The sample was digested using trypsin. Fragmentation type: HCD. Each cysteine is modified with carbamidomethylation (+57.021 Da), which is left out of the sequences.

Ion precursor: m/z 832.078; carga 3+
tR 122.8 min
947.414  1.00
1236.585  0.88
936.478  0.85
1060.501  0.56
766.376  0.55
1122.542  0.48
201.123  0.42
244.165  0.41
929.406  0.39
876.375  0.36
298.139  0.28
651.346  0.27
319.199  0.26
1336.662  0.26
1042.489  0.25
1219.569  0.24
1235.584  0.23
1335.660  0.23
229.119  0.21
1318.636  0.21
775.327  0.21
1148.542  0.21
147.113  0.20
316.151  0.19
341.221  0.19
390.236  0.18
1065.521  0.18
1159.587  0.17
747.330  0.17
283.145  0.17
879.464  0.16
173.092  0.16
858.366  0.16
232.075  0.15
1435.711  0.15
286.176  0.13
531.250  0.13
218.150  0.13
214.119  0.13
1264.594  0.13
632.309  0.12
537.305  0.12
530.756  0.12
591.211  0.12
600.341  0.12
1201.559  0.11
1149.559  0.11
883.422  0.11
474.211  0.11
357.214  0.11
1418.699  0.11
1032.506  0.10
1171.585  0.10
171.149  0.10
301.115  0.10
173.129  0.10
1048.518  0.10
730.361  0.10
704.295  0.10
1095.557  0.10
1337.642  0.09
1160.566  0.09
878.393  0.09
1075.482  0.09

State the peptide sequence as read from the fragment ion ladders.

Precursor m/z = 832.078, charge = 3+, neutral mass = 2493.212 Da.

From a start of water plus a proton (19.018), the y ions read from the C-terminal end:
y1 147.113: +128.095 = K
y2 218.150: +71.037 = A
y3 319.199: +101.049 = T
y4 390.236: +71.037 = A
y5 537.305: +147.069 = F
y6 651.346: +114.041 = N
y7 766.376: +115.030 = D
y8 879.464: +113.088 = L/I
y9 936.478: +57.014 = G
y10 1065.521: +129.043 = E
y11 1122.542: +57.021 = G
y12 1236.585: +114.043 = N
y13 1335.660: +99.075 = V
Last y ion to MH+: 1158.56 = a gap (residues unknown)

For the b series, read from the N-terminus and start from a proton (1.007):
b2 173.092: +172.085 = a gap (could be A + T, in either order)
b3 286.176: +113.084 = L/I
b4 357.214: +71.038 = A
b? 632.309: +275.095 = a gap (could be M(+15.99) + Q, in either order)
b? 747.330: +115.021 = D
b? 876.375: +129.045 = E
b? 947.414: +71.039 = A
b? 1060.501: +113.087 = L/I

The complement of y 1335.660 lies 99.07 from b 1060.501: V

Result: (172.085 Da)LA(275.095 Da)DEALVVNGEGLDNFATAK, incomplete where a mass is shown. Any L could be I.

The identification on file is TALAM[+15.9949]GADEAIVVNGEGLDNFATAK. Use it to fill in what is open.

TA weighs 172.085, for the gap of 172.085.
M[+15.9949]GA weighs 275.094, for the gap of 275.095.
Total: 2493.206 Da calculated, 2493.212 Da from the precursor.

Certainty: firm, 99%
Explained peaks: y1 at 147.11; y2 at 218.15; y3 at 319.20; y4 at 390.24; y5 at 537.31; y6 at 651.35; y7 at 766.38; y8 at 879.46; y9 at 936.48; y10 at 1065.52; y11 at 1122.54; y12 at 1236.59; y13 at 1335.66; b2 at 173.09; b3 at 286.18; b4 at 357.21; b7 at 632.31; b8 at 747.33; b9 at 876.38; b10 at 947.41; b11 at 1060.50; y2-NH3 at 201.12; y12-NH3 at 1219.57; y13-NH3 at 1318.64; b9-H2O at 858.37; b10-CH4SO at 883.42; b10-H2O at 929.41; b11-H2O at 1042.49; a11 at 1032.51; internal VN at 214.12; internal LD at 229.12; internal NGE at 301.12; y13 iso1 at 1336.66